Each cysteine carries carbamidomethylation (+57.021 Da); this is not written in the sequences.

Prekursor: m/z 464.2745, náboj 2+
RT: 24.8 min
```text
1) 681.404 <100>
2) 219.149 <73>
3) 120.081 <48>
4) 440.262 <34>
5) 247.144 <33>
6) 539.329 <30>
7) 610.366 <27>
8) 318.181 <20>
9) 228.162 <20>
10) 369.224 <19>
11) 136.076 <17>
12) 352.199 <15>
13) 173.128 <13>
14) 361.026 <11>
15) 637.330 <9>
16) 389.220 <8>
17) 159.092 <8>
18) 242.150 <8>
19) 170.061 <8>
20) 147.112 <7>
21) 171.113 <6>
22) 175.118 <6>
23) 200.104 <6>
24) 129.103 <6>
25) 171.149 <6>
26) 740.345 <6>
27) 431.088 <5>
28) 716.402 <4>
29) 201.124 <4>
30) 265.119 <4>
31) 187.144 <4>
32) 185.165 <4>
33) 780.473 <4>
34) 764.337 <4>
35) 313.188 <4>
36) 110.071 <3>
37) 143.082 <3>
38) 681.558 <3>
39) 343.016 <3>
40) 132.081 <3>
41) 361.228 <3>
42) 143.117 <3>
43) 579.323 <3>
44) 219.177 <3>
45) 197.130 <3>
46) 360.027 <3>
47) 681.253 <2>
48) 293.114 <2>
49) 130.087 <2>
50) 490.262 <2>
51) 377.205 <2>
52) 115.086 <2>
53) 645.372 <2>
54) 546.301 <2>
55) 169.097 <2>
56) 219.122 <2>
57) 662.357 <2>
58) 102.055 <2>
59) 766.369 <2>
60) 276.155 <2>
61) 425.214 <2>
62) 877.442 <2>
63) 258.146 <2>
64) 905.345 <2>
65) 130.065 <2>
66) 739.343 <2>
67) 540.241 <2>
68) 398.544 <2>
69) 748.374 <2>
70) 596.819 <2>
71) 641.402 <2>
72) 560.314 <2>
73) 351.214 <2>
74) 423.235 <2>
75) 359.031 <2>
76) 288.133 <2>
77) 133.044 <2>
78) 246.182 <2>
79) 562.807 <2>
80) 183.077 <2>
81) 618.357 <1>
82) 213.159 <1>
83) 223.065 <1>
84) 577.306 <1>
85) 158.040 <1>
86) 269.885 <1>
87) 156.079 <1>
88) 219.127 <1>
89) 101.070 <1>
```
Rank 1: FVAAVAPPR
Chance of being right: 99%
PTMs: none; Error: +0.7 ppm; Intensity explained: 65%; Cleavages seen: 7 of 8; Measured neutral mass: 926.534 Da; Order taken from the database: none
Fragment assignments: {"y1": 175.118, "y3": 369.224, "y4": 440.262, "y5": 539.329, "y6": 610.366, "y7": 681.404, "y8": 780.473, "b2": 247.144, "b3": 318.181, "b4": 389.220, "y3-H2O": 351.214, "y3-NH3": 352.199, "y4-NH3": 423.235, "a2": 219.149, "int. AA-CO": 115.086, "int. AA": 143.082, "int. VA-CO": 143.117, "int. AP": 169.097, "int. VA": 171.113, "int. VAA": 242.150, "int. AAVA": 313.188, "immonium F": 120.081}

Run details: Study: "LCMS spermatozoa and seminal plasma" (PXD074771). Derived from Equus caballus. Sample conditions: material: seminal plasma. The proteins underwent trypsin digestion. Spectra were acquired by HCD fragmentation; the instrument was Q Exactive HF.